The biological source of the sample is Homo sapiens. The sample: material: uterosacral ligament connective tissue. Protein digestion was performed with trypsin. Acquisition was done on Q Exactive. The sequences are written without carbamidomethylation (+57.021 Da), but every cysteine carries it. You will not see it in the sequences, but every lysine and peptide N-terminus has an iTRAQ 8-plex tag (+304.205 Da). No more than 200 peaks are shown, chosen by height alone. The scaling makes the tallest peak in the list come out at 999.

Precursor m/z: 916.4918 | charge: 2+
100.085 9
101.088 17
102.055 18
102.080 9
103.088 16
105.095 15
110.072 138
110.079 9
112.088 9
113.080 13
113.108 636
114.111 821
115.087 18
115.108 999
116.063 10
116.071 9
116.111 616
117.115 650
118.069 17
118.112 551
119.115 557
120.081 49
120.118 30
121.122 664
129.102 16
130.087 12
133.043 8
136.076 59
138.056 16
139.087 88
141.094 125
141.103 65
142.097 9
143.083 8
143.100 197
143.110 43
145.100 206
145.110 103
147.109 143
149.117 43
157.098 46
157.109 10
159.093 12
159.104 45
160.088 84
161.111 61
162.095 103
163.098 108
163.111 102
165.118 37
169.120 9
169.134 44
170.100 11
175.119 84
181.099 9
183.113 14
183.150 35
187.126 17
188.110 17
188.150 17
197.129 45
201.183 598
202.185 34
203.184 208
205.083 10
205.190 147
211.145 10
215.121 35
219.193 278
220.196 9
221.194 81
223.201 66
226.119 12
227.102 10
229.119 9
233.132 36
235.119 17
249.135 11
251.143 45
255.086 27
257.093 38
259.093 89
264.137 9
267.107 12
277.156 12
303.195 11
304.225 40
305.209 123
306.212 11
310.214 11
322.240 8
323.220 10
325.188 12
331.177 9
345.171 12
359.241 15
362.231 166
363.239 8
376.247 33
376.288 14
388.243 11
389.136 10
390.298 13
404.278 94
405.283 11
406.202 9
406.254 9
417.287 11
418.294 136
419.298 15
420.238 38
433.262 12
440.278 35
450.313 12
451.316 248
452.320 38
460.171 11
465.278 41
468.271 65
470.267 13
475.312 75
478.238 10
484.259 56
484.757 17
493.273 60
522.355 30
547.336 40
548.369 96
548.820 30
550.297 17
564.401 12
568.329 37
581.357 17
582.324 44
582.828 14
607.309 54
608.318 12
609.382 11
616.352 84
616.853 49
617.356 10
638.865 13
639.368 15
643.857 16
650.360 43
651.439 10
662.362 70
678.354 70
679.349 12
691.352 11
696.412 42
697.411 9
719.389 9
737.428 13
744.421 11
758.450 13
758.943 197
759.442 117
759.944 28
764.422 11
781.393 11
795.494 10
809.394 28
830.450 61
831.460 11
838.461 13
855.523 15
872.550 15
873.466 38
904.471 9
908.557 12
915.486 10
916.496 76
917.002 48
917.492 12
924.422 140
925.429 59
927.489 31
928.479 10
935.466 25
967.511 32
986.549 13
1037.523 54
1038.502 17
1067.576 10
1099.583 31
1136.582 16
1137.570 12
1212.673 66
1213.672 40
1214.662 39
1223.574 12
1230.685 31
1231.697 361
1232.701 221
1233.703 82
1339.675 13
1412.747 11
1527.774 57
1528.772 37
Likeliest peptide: GMGGAMDLVSSAK
P(correct): 90%
Not ruled out: nothing close
Modified residues: only the fixed ones
Calculated mass: 1830.9793 Da
Mass error: -5.6 ppm
Share of listed intensity explained: 47%
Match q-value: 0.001
Source protein: Succinyl-CoA:3-ketoacid coenzyme A transferase 1, mitochondrial (OXCT1, P55809)
Protein positions: 422-434
Neutral mass: 1830.969 Da
Ion assignments:
- 451.32: y1
- 522.36: y2
- 609.38: y3
- 696.41: y4
- 795.49: y5
- 908.56: y6
- 362.23: b1
- 493.27: b2
- 550.30: b3
- 607.31: b4
- 678.35: b5
- 809.39: b6
- 924.42: b7
- 1037.52: b8
- 1136.58: b9
- 465.28: a2
- 650.36: a5
- 916.50: p^2
- 113.11: reporter ion
- 114.11: reporter ion
- 115.11: reporter ion
- 116.11: reporter ion
- 117.12: reporter ion
- 118.11: reporter ion
- 119.12: reporter ion
- 120.12: reporter ion
- 121.12: reporter ion
- 452.32: y1 isotope
- 697.41: y4 isotope
- 917.00: p^2 isotope
- 925.43: b7 isotope